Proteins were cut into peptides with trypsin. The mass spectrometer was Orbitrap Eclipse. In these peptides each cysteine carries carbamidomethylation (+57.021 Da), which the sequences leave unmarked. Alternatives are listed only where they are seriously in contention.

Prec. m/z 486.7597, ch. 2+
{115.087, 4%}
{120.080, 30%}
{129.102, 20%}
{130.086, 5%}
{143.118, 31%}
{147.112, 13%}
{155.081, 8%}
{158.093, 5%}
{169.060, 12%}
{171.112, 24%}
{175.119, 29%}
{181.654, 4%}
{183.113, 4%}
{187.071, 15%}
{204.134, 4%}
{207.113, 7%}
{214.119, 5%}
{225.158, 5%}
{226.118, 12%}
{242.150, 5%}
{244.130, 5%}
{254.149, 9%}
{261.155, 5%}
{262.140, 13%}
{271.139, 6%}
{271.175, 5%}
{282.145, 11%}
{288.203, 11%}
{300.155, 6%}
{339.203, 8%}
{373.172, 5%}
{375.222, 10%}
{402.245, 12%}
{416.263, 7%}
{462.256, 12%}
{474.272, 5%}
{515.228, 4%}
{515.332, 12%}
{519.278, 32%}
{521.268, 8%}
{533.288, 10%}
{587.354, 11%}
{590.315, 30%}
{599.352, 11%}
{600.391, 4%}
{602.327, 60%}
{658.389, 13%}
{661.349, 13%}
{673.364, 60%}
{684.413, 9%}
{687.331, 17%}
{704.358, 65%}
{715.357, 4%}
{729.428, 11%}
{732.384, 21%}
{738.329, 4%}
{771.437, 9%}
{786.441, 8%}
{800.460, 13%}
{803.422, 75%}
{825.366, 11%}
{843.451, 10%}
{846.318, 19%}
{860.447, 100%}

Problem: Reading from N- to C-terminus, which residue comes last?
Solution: It is arginine (R).

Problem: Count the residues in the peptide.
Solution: 9 residues in total.

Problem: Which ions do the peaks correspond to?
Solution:
y1-NH3	158.09
b2-H2O	169.06
y1	175.12
b2	187.07
int(GLA)	242.15
y2-NH3	271.18
b3-H2O	282.15
y2	288.20
b3	300.16
y3	416.26
y5	602.33
y6	673.36
y7	786.44

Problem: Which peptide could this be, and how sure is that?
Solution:
  EGLADAQLR | confident
Likely also present: ATAAAVLAER (2+), giving b3 244.13, y5 587.35, y6 658.39, y7 729.43, y8 800.46